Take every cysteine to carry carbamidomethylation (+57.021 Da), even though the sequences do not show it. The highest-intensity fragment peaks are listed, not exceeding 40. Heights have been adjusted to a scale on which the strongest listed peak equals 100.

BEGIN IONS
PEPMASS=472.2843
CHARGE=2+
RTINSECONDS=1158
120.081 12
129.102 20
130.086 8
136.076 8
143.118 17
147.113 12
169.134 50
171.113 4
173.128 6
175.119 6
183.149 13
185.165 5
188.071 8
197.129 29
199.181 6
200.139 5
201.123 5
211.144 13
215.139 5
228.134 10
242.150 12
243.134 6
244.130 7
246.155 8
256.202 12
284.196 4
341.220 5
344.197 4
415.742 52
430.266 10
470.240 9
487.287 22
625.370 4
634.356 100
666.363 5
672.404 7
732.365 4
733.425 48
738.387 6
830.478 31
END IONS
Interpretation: IPVFGPSVK
Confidence: near certain
PTMs: none | Elemental formula: C46H74N10O11 | Calculated monoisotopic mass: 942.5539 Da | Mass error: +0.2 ppm | Intensity explained: 71% | Bond coverage: 6 of 8 | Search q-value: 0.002 | Protein: Bifunctional purine biosynthetic protein ADE5,7 (ADE57, P07244) | Protein's organism: Saccharomyces cerevisiae | Neutral mass: 942.554 Da | Specificity: one end was not made by the enzyme
Annotated peaks: 120.081 (immonium F); 129.102 (y(1)-H2O); 130.086 (y(1)-NH3); 147.113 (y(1)); 169.134 (internal-PV-CO); 183.149 (a(2)); 197.129 (internal-PV); 211.144 (b(2)); 344.197 (internal-PVF); 415.742 (y(8)++); 430.266 (y(4)); 487.287 (y(5)); 634.356 (y(6)); 733.425 (y(7)); 830.478 (y(8))

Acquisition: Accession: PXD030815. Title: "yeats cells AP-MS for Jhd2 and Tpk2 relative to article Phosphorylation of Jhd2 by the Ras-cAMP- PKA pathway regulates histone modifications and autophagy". The origin of the sample is Saccharomyces cerevisiae. Recorded for this sample: material: affinity-purified protein complexes from cell lysate; medium: YPD rich medium; time: grown to OD600 1.0; extract: anti-FLAG or IgG bead affinity purification, on-bead trypsin digest. enzyme=trypsin. How were the spectra acquired? On Q Exactive HF, using HCD.